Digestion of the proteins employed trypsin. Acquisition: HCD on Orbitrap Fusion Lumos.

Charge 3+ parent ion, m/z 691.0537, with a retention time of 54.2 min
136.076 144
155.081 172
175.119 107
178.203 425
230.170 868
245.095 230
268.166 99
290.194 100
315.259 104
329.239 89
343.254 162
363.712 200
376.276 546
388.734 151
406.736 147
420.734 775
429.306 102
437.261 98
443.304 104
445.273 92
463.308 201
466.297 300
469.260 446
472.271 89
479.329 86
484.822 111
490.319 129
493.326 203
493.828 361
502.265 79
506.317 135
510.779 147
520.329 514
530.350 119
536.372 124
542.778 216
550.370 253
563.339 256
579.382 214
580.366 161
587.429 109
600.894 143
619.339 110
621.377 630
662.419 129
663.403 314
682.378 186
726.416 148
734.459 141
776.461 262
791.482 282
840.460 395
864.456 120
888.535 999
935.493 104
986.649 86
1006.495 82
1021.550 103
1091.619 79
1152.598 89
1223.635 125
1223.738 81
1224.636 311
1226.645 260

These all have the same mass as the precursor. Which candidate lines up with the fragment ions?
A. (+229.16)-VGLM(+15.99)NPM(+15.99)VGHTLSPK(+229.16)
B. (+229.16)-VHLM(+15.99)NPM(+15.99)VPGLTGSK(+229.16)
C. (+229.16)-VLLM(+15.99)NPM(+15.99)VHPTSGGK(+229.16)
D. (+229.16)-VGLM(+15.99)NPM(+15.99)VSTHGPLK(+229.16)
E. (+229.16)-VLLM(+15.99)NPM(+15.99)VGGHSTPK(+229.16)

Answer: B ((+229.16)-VHLM(+15.99)NPM(+15.99)VPGLTGSK(+229.16)). In terms of matched b and y ions, the counts are 2 for A, 17 for B, 3 for C, 2 for D and 2 for E.

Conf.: secure, 99%
Peak assignments:
y7	888.535
cleaved tag	230.170
b5++	420.734
y4	621.377
y1	376.276
y3	520.329
b6++	469.260
b5	840.460
b2	466.297
y6	791.482
b5-CH4SO	776.461
PM(+15.99) internal	245.095
b7++	542.778
b3	579.382
y2	463.308
b4++	363.712
PG internal	155.081
b4	726.416
y5	734.459
b4-CH4SO	662.419
b3++	290.194
PGL internal	268.166
b1	329.239